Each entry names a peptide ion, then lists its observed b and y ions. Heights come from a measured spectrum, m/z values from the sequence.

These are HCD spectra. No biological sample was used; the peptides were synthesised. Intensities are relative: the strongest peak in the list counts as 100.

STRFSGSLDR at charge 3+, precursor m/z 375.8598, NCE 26
173.0977 -> I=1 = b3(2+)
175.1190 -> I=46 = y1
189.0870 -> I=5 = b2
202.1186 -> I=7 = y3(2+)
245.6346 -> I=7 = y4(2+)
246.6319 -> I=1 = b4(2+)
274.1454 -> I=2 = y5(2+)
290.1459 -> I=75 = y2
290.1479 -> I=75 = b5(2+)
345.1881 -> I=21 = b3
391.1956 -> I=2 = y7(2+)
403.2299 -> I=72 = y3
418.7167 -> I=35 = b8(2+)
469.2462 -> I=76 = y8(2+)
490.2620 -> I=49 = y4
492.2565 -> I=15 = b4
519.7700 -> I=100 = y9(2+)
547.2834 -> I=63 = y5
579.2885 -> I=17 = b5
634.3155 -> I=16 = y6
636.3100 -> I=25 = b6
723.3420 -> I=15 = b7
781.3839 -> I=8 = y7

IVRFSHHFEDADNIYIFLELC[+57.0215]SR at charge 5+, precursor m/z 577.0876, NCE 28
175.1190 -> I=2 = y1
211.5945 -> I=3 = y3(2+)
213.1598 -> I=2 = b2
262.1510 -> I=6 = y2
268.1365 -> I=4 = y4(2+)
422.1816 -> I=19 = y3
485.5652 -> I=2 = b12(3+)
523.5795 -> I=2 = b13(3+)
535.2657 -> I=18 = y4
577.2987 -> I=100 = b9(2+)
634.8122 -> I=7 = b10(2+)
657.3497 -> I=3 = y10(2+)
664.3083 -> I=16 = y5
670.3307 -> I=5 = b11(2+)
727.8442 -> I=8 = b12(2+)
777.3923 -> I=11 = y6
784.8657 -> I=37 = b13(2+)
841.4077 -> I=15 = b14(2+)
922.9394 -> I=11 = b15(2+)
923.4465 -> I=13 = y22(3+)
924.4608 -> I=15 = y7
979.4814 -> I=6 = b16(2+)
1053.0156 -> I=3 = b17(2+)

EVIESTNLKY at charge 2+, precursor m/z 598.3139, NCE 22
182.0812 -> I=28 = y1
229.1183 -> I=54 = b2
310.1761 -> I=29 = y2
342.2024 -> I=14 = b3
423.2602 -> I=6 = y3
427.7163 -> I=5 = y7(2+)
471.2449 -> I=7 = b4
484.2584 -> I=53 = y8(2+)
507.7769 -> I=4 = b9(2+)
533.7926 -> I=3 = y9(2+)
537.3031 -> I=9 = y4
558.2770 -> I=2 = b5
638.3508 -> I=18 = y5
659.3246 -> I=1 = b6
725.3828 -> I=77 = y6
773.3676 -> I=2 = b7
854.4254 -> I=100 = y7
886.4517 -> I=11 = b8
967.5095 -> I=89 = y8
1014.5466 -> I=4 = b9
1066.5779 -> I=1 = y9